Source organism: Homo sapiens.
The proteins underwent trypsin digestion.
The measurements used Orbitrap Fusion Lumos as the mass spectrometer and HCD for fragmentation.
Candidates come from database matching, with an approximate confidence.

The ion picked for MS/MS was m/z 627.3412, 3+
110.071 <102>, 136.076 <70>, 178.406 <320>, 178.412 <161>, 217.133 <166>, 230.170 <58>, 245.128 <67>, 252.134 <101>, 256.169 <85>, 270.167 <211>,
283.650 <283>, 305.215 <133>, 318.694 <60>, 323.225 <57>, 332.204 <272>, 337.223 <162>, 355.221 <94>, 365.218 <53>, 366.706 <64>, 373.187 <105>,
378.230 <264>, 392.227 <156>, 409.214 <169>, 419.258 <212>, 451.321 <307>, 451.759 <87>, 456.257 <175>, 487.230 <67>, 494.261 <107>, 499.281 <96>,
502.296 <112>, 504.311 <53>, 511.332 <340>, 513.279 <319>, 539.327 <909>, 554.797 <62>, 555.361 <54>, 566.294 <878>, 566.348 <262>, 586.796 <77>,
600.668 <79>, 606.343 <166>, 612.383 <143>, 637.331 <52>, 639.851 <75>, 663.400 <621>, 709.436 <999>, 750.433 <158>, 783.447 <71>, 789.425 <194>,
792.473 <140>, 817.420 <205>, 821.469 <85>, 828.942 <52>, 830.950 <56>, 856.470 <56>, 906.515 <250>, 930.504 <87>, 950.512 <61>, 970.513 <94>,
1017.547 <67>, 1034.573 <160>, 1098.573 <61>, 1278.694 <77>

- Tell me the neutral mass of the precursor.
  1879.002 Da [(m/z − 1.00728) × 3].

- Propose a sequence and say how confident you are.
  1. [+304.2071]-NM[+15.9949]PPGIEASPDK[+304.2071]: high

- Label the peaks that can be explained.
  451.321 is y1 | 566.348 is y2 | 663.400 is y3 | 332.204 is y3++ | 750.433 is y4 | 821.469 is y5 | 950.512 is y6 | 419.258 is b1 | 566.294 is b2 | 817.420 is b5 | 930.504 is b6 | 502.296 is b2-CH4SO | 789.425 is a5 | 252.134 is int. PPG | 365.218 is int. PPGI | 494.261 is int. PPGIE | 305.215 is whole tag

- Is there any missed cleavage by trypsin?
  Missed sites: 0.

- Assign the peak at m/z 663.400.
  mz=663.400; ion=y3; description=the last 3 residues (PDK), charge 1+

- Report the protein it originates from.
  Catalase (CAT, P04040), residues 338 to 349.

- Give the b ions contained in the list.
  b1, b2, b5 and b6.